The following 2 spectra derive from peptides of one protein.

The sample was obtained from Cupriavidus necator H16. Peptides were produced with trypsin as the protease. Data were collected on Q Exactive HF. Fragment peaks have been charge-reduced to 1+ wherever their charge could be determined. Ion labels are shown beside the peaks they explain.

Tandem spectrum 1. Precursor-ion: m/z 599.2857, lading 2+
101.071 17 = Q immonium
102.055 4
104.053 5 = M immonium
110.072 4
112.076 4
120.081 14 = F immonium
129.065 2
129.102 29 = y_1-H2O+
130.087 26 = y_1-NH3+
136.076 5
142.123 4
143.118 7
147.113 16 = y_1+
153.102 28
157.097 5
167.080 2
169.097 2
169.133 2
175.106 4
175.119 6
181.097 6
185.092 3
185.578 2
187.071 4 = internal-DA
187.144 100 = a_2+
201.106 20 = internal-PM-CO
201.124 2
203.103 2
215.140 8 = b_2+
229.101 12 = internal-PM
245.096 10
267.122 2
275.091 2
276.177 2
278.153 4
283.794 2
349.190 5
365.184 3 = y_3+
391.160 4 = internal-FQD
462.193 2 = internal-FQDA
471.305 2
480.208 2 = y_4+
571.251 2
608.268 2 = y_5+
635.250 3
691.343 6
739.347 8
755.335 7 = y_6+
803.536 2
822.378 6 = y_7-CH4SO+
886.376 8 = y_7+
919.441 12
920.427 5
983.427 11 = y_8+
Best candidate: TLPMFQDAM[+15.9949]K
Reliability: 0.95
Other contenders: TLPM[+15.9949]FQDAMK (0.05)

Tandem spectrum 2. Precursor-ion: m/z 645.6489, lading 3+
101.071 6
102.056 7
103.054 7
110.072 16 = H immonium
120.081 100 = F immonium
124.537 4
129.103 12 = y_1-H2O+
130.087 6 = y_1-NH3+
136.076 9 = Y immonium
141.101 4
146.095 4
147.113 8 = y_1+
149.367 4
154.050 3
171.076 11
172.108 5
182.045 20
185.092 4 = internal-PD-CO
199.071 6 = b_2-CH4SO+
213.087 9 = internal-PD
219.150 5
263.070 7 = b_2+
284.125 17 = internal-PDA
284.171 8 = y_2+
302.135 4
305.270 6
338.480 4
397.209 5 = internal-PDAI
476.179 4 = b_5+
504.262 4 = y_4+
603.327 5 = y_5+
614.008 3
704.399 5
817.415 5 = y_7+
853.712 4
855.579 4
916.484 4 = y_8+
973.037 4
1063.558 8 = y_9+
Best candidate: DM[+15.9949]GGVPDAIFVVDVGYHK
Reliability: 0.99

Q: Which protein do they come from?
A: Small ribosomal subunit protein uS2 (rpsB, Q0KA16).

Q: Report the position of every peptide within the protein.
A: TLPMFQDAMK (45-54), DMGGVPDAIFVVDVGYHK (152-169).

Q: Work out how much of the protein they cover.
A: 11% (28 of 248 residues).